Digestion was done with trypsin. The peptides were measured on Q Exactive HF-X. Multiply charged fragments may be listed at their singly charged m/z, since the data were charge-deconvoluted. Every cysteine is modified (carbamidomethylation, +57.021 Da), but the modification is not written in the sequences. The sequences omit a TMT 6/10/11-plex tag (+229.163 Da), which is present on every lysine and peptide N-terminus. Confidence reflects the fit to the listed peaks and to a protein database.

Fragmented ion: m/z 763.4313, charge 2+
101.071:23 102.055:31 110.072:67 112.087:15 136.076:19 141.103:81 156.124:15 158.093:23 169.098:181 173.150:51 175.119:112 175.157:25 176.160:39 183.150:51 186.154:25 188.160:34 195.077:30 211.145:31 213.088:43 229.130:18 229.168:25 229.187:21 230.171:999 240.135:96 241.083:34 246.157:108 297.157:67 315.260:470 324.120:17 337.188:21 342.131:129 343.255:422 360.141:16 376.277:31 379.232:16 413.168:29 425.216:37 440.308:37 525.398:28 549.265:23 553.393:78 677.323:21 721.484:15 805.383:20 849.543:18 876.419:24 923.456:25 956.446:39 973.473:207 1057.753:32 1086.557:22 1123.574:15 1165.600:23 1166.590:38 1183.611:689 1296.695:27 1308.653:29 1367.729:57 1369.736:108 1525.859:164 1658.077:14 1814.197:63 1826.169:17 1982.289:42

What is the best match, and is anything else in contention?
IPLPAQQSSEAR
Confidence: very high, 99%

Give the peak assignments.
imm. Q at 101.07, imm. E at 102.06, imm. R-NH3 at 112.09, int(PA-CO) at 141.10, y1-NH3 at 158.09, int(PA) at 169.10, y1 at 175.12, int(PL-CO) at 183.15, int(PL) at 211.15, y2-NH3 at 229.13, tag ion at 230.17, y2 at 246.16, int(PAQ) at 297.16, a1 at 315.26, b1 at 343.26, int(PAQQ) at 425.22, b2 at 440.31, a3 at 525.40, y5 at 549.27, b3 at 553.39, y6 at 677.32, b5 at 721.48, y7 at 805.38, b6 at 849.54, y8 at 876.42, y9-NH3 at 956.45, y9 at 973.47, y10 at 1086.56, y11-H2O at 1165.60, y11-NH3 at 1166.59, y11 at 1183.61, precursor at 1525.86

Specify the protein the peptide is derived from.
Ral guanine nucleotide dissociation stimulator-like 3 (RGL3, Q3MIN7), residues 604 to 615.

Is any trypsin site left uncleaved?
No.